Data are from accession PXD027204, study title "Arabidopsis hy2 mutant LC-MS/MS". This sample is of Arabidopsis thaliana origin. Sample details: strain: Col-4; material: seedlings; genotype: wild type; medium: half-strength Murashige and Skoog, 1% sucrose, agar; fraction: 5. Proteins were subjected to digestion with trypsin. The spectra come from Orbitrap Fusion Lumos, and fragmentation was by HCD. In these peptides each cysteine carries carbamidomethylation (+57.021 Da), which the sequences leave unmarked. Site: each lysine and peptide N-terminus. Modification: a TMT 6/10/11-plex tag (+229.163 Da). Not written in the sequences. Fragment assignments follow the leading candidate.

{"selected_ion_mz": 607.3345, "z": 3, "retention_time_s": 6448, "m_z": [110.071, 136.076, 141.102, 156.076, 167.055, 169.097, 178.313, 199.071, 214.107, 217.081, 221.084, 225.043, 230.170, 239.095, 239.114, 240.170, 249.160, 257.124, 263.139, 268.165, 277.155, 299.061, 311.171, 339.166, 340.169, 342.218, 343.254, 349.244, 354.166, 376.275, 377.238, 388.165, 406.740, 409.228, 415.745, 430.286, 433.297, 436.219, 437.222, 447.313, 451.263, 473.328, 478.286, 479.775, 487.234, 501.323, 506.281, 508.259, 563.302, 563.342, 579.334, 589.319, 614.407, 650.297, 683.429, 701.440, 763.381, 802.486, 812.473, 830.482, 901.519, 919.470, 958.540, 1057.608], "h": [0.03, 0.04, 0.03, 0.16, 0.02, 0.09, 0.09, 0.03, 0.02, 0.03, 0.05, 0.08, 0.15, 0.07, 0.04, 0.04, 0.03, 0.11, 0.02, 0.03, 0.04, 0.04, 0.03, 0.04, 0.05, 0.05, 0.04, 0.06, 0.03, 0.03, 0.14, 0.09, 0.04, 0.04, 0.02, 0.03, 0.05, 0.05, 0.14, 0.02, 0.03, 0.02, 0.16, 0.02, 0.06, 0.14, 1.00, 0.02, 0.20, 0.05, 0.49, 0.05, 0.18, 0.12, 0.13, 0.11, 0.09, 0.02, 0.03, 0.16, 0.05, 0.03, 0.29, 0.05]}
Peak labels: {"y1+ +H": 156.076, "y2+ +T": 257.124, "y3+ +M": 388.165, "y4+ +V": 487.234, "y5+ +Y": 650.297, "y6+ +I": 763.381, "y8+ +GV": 919.470, "b1+ +I": 343.254, "b2+ +S": 430.286, "b3+ +A": 501.323, "b4+ +L": 614.407, "b5+ +S": 701.440, "b6+ +E": 830.482, "b7+ +A": 901.519, "b8+ +G": 958.540, "b9+ +V": 1057.608, "y2-H2O+": 239.114, "b5-H2O+": 683.429, "b6-H2O+": 812.473, "a3+": 473.328, "a6+": 802.486, "H immonium": 110.071, "Y immonium": 136.076, "tag ion": 230.170}
What it could be:
1) ISALSEAGVIYVMTH	0.99
Mass error: +3.5 ppm
Share of listed intensity explained: 38%
Bond coverage: 14 of 14
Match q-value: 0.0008
Peptide ends: one end was not made by the enzyme
Residues whose order the peaks leave open: none